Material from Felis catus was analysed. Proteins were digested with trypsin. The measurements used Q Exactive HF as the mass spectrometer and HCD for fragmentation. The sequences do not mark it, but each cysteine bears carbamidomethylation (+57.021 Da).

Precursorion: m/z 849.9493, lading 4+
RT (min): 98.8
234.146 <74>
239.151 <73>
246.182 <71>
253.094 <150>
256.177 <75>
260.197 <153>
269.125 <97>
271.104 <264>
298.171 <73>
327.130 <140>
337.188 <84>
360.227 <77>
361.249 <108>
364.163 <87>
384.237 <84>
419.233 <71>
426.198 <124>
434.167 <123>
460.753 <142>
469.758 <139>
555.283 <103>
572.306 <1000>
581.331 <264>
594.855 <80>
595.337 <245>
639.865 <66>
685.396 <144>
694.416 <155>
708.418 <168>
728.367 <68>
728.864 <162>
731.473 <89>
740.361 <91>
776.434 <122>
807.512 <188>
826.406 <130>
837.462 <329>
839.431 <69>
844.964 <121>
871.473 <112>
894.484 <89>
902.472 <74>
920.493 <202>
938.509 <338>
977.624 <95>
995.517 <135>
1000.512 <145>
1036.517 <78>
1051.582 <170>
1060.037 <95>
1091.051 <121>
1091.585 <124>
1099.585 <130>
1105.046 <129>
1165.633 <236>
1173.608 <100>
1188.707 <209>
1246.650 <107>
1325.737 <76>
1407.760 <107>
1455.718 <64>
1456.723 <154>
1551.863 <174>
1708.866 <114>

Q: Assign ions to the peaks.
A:
239.151 b2-NH3+
253.094 int. DH
256.177 b2+
260.197 y2+
269.125 int. PNG
298.171 b5++
361.249 y3+
364.163 int. HPE
384.237 b3+
419.233 b7++
460.753 b8-H2O++
469.758 b8++
555.283 int. PNLET
581.331 y5+
594.855 y11++
595.337 b5+
639.865 b11++
694.416 y6+
708.418 b6+
776.434 y14++
826.406 b21+++
837.462 b7+
844.964 y15++
902.472 y16++
920.493 b8-H2O+
938.509 b8+
995.517 y17++
1036.517 b17++
1051.582 b9+
1060.037 y18++
1105.046 b18++
1165.633 b10+
1173.608 y20++
1188.707 y11+
1407.760 b12+
1551.863 y14+
1708.866 b14+

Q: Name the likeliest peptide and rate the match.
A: VRQPNLETINLEWDHPEHPNGILIGYTLK
Certainty: 99%
Competing matches: -